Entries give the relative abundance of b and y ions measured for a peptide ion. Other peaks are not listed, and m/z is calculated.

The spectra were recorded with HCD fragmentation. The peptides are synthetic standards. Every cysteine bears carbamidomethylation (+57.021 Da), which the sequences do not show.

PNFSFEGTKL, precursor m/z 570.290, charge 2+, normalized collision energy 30
• 132.1019 <34> y1
• 212.1030 <76> b2
• 260.1969 <43> y2
• 274.1579 <3> y5 2+
• 359.1714 <16> b3
• 361.2445 <9> y3
• 418.2660 <36> y4
• 446.2034 <9> b4
• 547.3086 <29> y5
• 694.3770 <40> y6
• 722.3144 <3> b6
• 781.4091 <100> y7
• 928.4775 <64> y8
• 1042.5204 <24> y9

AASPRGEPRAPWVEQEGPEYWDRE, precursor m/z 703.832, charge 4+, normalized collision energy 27
• 143.0815 <1> b2
• 148.0604 <19> y1
• 230.1135 <2> b3
• 303.1375 <3> y4 2+
• 304.1616 <11> y2
• 384.6692 <7> y5 2+
• 419.1885 <22> y3
• 426.2230 <2> b12 3+
• 461.7463 <2> b9 2+
• 497.2649 <3> b10 2+
• 497.7169 <67> y7 2+
• 502.2600 <4> b14 3+
• 526.2276 <22> y8 2+
• 587.9604 <4> b16 3+
• 605.2678 <54> y4
• 606.9676 <2> b17 3+
• 638.8309 <38> b12 2+
• 654.7782 <2> y10 2+
• 669.3315 <12> b7
• 688.3651 <89> b13 2+
• 752.8864 <84> b14 2+
• 768.3311 <55> y5
• 816.9157 <65> b15 2+
• 881.4370 <65> b16 2+
• 889.0896 <4> b23 3+
• 897.3737 <19> y6
• 909.9478 <100> b17 2+
• 994.4265 <40> y7
• 1022.9954 <26> b19 2+
• 1051.4480 <31> y8
• 1104.5271 <4> b20 2+
• 1180.4906 <10> y9
• 1308.5491 <2> y10

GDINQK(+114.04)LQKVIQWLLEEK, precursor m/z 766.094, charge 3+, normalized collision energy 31
• 147.1128 <14> y1
• 173.0557 <8> b2
• 276.1554 <31> y2
• 286.1397 <19> b3
• 400.1827 <13> b4
• 405.1980 <21> y3
• 409.2263 <2> y6 2+
• 473.2556 <5> y7 2+
• 518.2820 <34> y4
• 528.2413 <13> b5
• 529.7977 <4> y8 2+
• 570.3120 <12> b9 2+
• 619.8462 <51> b10 2+
• 631.3661 <28> y5
• 643.3793 <34> y10 2+
• 676.3882 <25> b11 2+
• 707.4086 <11> y11 2+
• 740.4175 <17> b12 2+
• 763.9507 <33> y12 2+
• 770.3792 <18> b6
• 817.4454 <64> y6
• 833.4572 <12> b13 2+
• 883.4632 <13> b7
• 885.0197 <62> y13 2+
• 889.9992 <11> b14 2+
• 945.5040 <80> y7
• 949.0489 <46> y14 2+
• 1006.0704 <100> y15 2+
• 1011.0626 <4> b16 2+
• 1011.5218 <27> b8
• 1058.5880 <74> y8
• 1062.6124 <11> y16 2+
• 1139.6167 <4> b9
• 1157.6565 <23> y9
• 1238.6852 <5> b10
• 1285.7515 <5> y10
• 1351.7692 <4> b11

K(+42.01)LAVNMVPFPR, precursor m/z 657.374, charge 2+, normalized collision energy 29
• 175.1190 <1> y1
• 272.1717 <9> y2
• 284.1969 <38> b2
• 355.2340 <55> b3
• 419.2401 <3> y3
• 454.3024 <10> b4
• 516.2929 <69> y4
• 568.3453 <3> b5
• 615.3613 <20> y5
• 699.3858 <8> b6
• 746.4018 <16> y6
• 798.4542 <3> b7
• 860.4447 <62> y7
• 959.5131 <41> y8
• 1030.5503 <100> y9
• 1143.6343 <12> y10

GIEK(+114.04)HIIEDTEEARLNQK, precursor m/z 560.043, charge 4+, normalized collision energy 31
• 147.1128 <19> y1
• 171.1128 <30> b2
• 300.1554 <5> b3
• 340.1797 <5> b5 2+
• 365.2219 <18> y6 2+
• 429.7432 <3> y7 2+
• 453.2638 <5> b7 2+
• 482.5792 <4> y12 3+
• 494.2645 <9> y8 2+
• 542.2933 <8> b4
• 544.7884 <32> y9 2+
• 565.9602 <16> y14 3+
• 602.3018 <32> y10 2+
• 646.6729 <36> y15 3+
• 666.8231 <82> y11 2+
• 679.3522 <16> b5
• 689.6870 <100> y16 3+
• 690.3437 <55> b11 2+
• 723.3652 <68> y12 2+
• 727.3817 <10> y17 3+
• 729.4366 <5> y6
• 779.9072 <22> y13 2+
• 792.4363 <9> b6
• 848.4366 <37> y14 2+
• 858.4792 <8> y7
• 868.4341 <9> b14 2+
• 987.5218 <6> y8

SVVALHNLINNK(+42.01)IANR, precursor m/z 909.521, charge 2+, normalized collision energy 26
• 175.1190 <10> y1
• 187.1077 <11> b2
• 286.1761 <26> b3
• 289.1619 <4> y2
• 357.2133 <46> b4
• 360.1990 <25> y3
• 470.2973 <16> b5
• 473.2831 <10> y4
• 607.3562 <39> b6
• 643.3886 <4> y5
• 674.8759 <86> y11 2+
• 721.3992 <27> b7
• 731.4178 <31> y12 2+
• 757.4315 <13> y6
• 766.9364 <46> y13 2+
• 816.4706 <47> y14 2+
• 834.4832 <34> b8
• 871.4744 <50> y7
• 947.5673 <21> b9
• 984.5585 <53> y8
• 1061.6102 <3> b10
• 1097.6426 <41> y9
• 1175.6531 <6> b11
• 1211.6855 <100> y10
• 1345.7587 <9> b12
• 1348.7444 <79> y11
• 1458.8428 <15> b13
• 1461.8285 <18> y12
• 1529.8799 <3> b14
• 1532.8656 <10> y13

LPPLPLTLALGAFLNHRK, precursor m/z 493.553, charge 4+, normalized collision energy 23
• 211.1441 <22> b2
• 308.1969 <4> b3
• 352.5418 <5> y9 3+
• 376.2209 <3> y10 3+
• 407.7378 <3> y6 2+
• 413.9155 <8> y11 3+
• 421.2809 <14> b4
• 443.2563 <3> y7 2+
• 447.5981 <5> y12 3+
• 471.7670 <80> y8 2+
• 517.6437 <7> y14 3+
• 518.3337 <21> b5
• 528.3091 <72> y9 2+
• 554.3157 <3> y4
• 563.8276 <100> y10 2+
• 587.6893 <7> y16 3+
• 620.0402 <6> y17 3+
• 620.3697 <46> y11 2+
• 631.4178 <22> b6
• 667.3998 <1> y5
• 670.8935 <33> y12 2+
• 727.4355 <1> y13 2+
• 732.4655 <29> b7
• 775.9619 <14> y14 2+
• 814.4683 <2> y6
• 845.5495 <13> b8
• 916.5866 <13> b9
• 942.5268 <1> y8

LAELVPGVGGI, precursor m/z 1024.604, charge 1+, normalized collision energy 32
• 185.1284 <4> b2
• 246.1448 <2> y3
• 314.1711 <21> b3
• 345.2133 <2> y4
• 402.2347 <2> y5
• 427.2551 <14> b4
• 499.2875 <100> y6
• 526.3235 <4> b5
• 598.3559 <4> y7
• 680.3978 <4> b7
• 779.4662 <2> b8

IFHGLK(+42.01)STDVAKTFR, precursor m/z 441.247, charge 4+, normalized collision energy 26
• 175.1190 <1> y1
• 276.1686 <3> y4 2+
• 311.6872 <4> y5 2+
• 313.1749 <2> y8 3+
• 322.1874 <2> y2
• 361.2214 <15> y6 2+
• 369.7185 <1> b6 2+
• 398.2187 <5> b3
• 398.8874 <4> y10 3+
• 418.7349 <6> y7 2+
• 423.2350 <18> y3
• 455.2401 <5> b4
• 469.2587 <10> y8 2+
• 501.2756 <33> y13 3+
• 512.7747 <44> y9 2+
• 521.2719 <3> b9 2+
• 550.2984 <100> y14 3+
• 551.3300 <13> y4
• 568.3242 <7> b5
• 597.8275 <14> y10 2+
• 622.3671 <15> y5
• 654.3695 <3> y11 2+
• 682.8802 <39> y12 2+
• 721.4355 <4> y6
• 738.4297 <3> b6
• 751.4097 <1> y13 2+
• 836.4625 <5> y7
• 937.5101 <1> y8
• 1024.5422 <4> y9
• 1041.5364 <1> b9

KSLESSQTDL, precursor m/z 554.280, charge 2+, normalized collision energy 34
• 132.1019 <100> y1
• 216.1343 <8> b2
• 247.1288 <86> y2
• 329.2183 <16> b3
• 348.1765 <14> y3
• 380.6954 <2> b7 2+
• 431.2193 <10> b8 2+
• 458.2609 <35> b4
• 488.7327 <12> b9 2+
• 545.2930 <45> b5
• 632.3250 <33> b6
• 760.3835 <45> b7
• 861.4312 <22> b8
• 976.4582 <61> b9
• 979.4578 <8> y9